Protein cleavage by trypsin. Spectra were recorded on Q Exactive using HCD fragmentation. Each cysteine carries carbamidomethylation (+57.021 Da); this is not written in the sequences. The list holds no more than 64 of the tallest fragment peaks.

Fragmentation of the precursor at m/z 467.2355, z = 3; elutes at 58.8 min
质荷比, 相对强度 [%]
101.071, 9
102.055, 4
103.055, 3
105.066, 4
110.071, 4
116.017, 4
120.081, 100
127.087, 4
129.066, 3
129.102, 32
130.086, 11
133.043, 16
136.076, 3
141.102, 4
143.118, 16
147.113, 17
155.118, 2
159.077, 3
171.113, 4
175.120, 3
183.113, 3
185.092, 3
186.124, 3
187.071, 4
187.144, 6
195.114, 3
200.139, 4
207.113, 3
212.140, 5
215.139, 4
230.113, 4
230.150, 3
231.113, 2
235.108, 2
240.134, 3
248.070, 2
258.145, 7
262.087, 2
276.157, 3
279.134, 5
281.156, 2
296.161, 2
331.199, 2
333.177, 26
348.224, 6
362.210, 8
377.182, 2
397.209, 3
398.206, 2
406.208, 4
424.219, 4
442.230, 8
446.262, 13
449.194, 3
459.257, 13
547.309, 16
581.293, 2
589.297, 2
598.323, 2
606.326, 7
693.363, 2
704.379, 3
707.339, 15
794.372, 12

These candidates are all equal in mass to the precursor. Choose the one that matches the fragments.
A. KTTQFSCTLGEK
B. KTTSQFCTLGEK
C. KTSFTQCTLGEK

The answer is A.

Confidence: almost certain
Ions assigned:
- 120.081: immonium F
- 129.102: y1-H2O
- 333.177: y3
- 147.113: y1
- 133.043: immonium C(cam)
- 547.309: y5
- 143.118: int. LG-CO
- 707.339: y6
- 446.262: y4
- 459.257: b4
- 794.372: y7
- 130.086: y1-NH3
- 101.071: immonium Q
- 442.230: b4-NH3
- 258.145: y2-H2O
- 606.326: b5
- 187.144: int. TL-CO
- 212.140: b2-H2O
- 215.139: int. TL
- 187.071: int. GE
- 171.113: int. LG
- 230.113: int. TQ
- 102.055: immonium E
- 276.157: y2
- 159.077: int. GE-CO
- 230.150: b2
- 207.113: int. FS-CO
- 262.087: int. CT
- 235.108: int. FS
- 589.297: b5-NH3
- 248.070: int. SC
- 693.363: b6
- 331.199: b3
- 377.182: int. TQF